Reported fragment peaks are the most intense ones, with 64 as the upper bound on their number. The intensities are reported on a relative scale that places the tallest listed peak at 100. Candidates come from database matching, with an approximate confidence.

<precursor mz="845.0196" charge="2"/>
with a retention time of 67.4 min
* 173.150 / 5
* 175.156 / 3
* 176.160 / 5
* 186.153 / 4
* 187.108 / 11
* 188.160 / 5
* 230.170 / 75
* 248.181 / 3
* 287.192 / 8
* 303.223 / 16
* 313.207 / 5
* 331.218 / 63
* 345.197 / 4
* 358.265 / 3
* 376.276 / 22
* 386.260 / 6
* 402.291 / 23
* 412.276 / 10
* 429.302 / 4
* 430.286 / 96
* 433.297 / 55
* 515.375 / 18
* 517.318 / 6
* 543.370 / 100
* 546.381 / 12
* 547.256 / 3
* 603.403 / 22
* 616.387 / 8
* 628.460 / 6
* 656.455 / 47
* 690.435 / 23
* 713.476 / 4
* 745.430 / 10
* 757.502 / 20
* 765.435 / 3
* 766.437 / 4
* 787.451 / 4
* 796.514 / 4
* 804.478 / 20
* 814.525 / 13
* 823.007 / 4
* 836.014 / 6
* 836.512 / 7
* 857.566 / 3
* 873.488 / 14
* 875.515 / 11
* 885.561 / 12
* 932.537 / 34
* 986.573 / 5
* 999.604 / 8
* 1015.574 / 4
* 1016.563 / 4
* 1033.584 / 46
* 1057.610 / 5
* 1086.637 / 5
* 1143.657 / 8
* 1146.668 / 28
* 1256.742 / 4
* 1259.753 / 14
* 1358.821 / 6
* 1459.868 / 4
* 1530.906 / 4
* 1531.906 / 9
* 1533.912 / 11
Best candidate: (tmt)-TVIITGANSGIGK(tmt) [0.99]
Modified residues: a TMT 6/10/11-plex tag on the N-terminus and a TMT 6/10/11-plex tag on K13 | Molecular formula: C69[13C]8H135N17[15N]2O22 | Order not shown by the fragments: none
Peak assignments:
230.17,cleaved tag
303.22,a1+
331.22,b1+
358.27,y1-H2O+
376.28,y1+
402.29,a2+
412.28,b2-H2O+
430.29,b2+
433.30,y2+
515.38,a3+
543.37,b3+
546.38,y3+
603.40,y4+
628.46,a4+
656.46,b4+
690.44,y5+
757.50,b5+
787.45,y6-NH3+
796.51,b6-H2O+
804.48,y6+
814.53,b6+
836.01,precursor-H2O++
836.51,precursor-NH3++
857.57,a7+
875.52,y7+
885.56,b7+
932.54,y8+
999.60,b8+
1015.57,y9-H2O+
1016.56,y9-NH3+
1033.58,y9+
1086.64,b9+
1143.66,b10+
1146.67,y10+
1256.74,b11+
1259.75,y11+
1358.82,y12+

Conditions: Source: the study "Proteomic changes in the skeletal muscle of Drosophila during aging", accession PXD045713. The sample was sourced from Drosophila melanogaster. Experimental condition: run type: fraction series; strain: w1118; material: thorax (skeletal muscle), male; mixed conditions: age 1 week and 8 weeks; fraction: 8. Proteolysis was carried out with trypsin. The mass spectrometer used was Orbitrap Fusion, with HCD as the fragmentation method.